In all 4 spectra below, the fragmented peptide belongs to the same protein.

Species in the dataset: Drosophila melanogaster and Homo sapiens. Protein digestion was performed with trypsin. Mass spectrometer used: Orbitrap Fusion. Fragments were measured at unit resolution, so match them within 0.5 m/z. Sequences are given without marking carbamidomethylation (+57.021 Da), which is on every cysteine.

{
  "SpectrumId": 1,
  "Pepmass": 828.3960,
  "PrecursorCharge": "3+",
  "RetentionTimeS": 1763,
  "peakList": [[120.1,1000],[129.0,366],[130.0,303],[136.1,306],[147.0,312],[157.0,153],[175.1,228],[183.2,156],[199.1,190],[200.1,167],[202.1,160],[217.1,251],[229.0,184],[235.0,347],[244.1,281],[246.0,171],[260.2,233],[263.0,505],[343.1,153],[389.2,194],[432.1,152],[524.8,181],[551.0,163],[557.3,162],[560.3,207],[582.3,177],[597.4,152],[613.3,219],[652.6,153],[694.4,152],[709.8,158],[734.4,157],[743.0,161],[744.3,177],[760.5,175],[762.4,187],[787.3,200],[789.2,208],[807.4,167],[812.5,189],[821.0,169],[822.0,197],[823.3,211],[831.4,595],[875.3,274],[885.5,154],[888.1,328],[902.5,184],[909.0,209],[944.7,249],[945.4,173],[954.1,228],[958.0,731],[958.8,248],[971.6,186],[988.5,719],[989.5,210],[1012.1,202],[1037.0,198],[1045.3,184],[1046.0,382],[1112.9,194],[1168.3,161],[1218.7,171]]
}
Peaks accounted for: 147.0 y1, 260.2 y2, 744.3 y6, 875.3 y7, 988.5 y8, 1218.7 y10, 709.8 y12^2, 831.4 y14^2, 888.1 y15^2, 263.0 b2, 129.0 y1-18, 235.0 a2, 120.1 immonium F, 989.5 y8 iso1
Top candidate: FDMNSNIDQAETEIMNKEILK (0.99)

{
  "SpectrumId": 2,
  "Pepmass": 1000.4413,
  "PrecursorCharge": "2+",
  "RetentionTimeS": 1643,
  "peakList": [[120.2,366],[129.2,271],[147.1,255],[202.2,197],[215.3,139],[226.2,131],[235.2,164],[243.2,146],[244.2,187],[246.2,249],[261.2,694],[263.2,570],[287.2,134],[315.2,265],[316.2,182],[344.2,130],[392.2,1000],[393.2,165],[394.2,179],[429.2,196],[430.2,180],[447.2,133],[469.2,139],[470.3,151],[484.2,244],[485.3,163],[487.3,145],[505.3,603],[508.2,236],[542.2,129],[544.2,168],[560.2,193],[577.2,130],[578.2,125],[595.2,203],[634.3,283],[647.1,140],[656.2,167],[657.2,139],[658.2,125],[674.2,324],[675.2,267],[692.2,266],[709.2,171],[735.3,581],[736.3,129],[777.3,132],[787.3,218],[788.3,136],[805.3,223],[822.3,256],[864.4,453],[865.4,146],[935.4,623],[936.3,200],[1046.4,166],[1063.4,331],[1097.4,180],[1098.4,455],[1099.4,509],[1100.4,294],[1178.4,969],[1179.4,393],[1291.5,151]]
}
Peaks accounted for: 147.1 y1, 261.2 y2, 392.2 y3, 505.3 y4, 634.3 y5, 735.3 y6, 864.4 y7, 935.4 y8, 1063.4 y9, 1178.4 y10, 1291.5 y11, 263.2 b2, 394.2 b3, 508.2 b4, 595.2 b5, 709.2 b6, 822.3 b7, 129.2 y1-18, 243.2 y2-18, 487.3 y4-18, 1046.4 y9-17, 577.2 b5-18, 692.2 b6-17, 805.3 b7-17, 235.2 a2, 393.2 y3 iso1, 736.3 y6 iso1, 865.4 y7 iso1, 936.3 y8 iso1, 1179.4 y10 iso1
Top candidate: FDMNSNIDQAETEIMNK (0.99)

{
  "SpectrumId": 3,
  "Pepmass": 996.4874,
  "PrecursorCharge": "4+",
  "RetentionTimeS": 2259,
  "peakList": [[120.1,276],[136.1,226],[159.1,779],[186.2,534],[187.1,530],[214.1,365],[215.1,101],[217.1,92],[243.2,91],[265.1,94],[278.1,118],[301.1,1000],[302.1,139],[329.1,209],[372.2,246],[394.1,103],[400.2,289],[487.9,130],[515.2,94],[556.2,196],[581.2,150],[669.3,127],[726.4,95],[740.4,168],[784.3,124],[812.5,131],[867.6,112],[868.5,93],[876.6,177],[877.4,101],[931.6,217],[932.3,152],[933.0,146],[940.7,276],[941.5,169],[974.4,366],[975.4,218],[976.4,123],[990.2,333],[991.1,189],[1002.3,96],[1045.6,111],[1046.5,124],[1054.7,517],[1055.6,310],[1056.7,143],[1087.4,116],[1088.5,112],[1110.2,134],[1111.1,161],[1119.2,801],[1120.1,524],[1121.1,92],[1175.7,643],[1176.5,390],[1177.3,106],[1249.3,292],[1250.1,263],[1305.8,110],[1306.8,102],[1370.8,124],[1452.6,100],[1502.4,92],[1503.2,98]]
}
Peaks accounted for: 278.1 y2, 556.2 y4, 669.3 y5, 740.4 y6, 974.4 y8, 487.9 y8^2, 1087.4 y9, 726.4 y12^2, 812.5 y14^2, 876.6 y15^2, 940.7 y16^2, 990.2 y17^2, 1054.7 y18^2, 1119.2 y19^2, 1175.7 y20^2, 784.3 y20^3, 1249.3 y21^2, 1305.8 y22^2, 1502.4 y25^2, 301.1 b3, 400.2 b4, 515.2 b5, 1045.6 y18-18^2, 1110.2 y19-18^2, 159.1 a2, 372.2 a4, 120.1 immonium F, 136.1 immonium Y, 975.4 y8 iso1
Top candidate: SVNVDTSNYTYELFLEEVQQTAHVQLPHAIFMMK (0.99)

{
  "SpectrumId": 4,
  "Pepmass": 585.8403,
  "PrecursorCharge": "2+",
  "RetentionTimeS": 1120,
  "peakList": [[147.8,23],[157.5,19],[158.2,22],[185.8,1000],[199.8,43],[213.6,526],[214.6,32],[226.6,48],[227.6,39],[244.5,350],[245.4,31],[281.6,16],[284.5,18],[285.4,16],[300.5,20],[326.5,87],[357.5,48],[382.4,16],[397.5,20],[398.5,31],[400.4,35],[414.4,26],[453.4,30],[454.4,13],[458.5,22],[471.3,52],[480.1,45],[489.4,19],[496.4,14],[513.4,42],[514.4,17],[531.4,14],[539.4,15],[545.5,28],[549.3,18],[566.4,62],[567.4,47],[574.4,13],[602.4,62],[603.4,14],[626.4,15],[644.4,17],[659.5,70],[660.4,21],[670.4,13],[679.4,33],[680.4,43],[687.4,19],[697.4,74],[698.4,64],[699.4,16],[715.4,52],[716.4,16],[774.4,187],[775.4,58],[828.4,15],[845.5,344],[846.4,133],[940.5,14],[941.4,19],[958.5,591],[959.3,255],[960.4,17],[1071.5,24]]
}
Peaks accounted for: 244.5 y2, 357.5 y3, 458.5 y4, 545.5 y5, 659.5 y6, 774.4 y7, 845.5 y8, 958.5 y9, 480.1 y9^2, 213.6 b2, 326.5 b3, 397.5 b4, 660.4 y6 iso1, 775.4 y7 iso1, 846.4 y8 iso1, 959.3 y9 iso1
Top candidate: VILADNSTIPK (0.99)

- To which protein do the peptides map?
  Uncharacterized protein, isoform D (Dmel\CG31974, M9PDQ9, Drosophila melanogaster).

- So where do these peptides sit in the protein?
  FDMNSNIDQAETEIMNK (199-215), FDMNSNIDQAETEIMNKEILK (199-219), SVNVDTSNYTYELFLEEVQQTAHVQLPHAIFMMK (335-368), VILADNSTIPK (369-379).

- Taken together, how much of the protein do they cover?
  The sequence coverage is 66 of 416 residues, equal to 16%.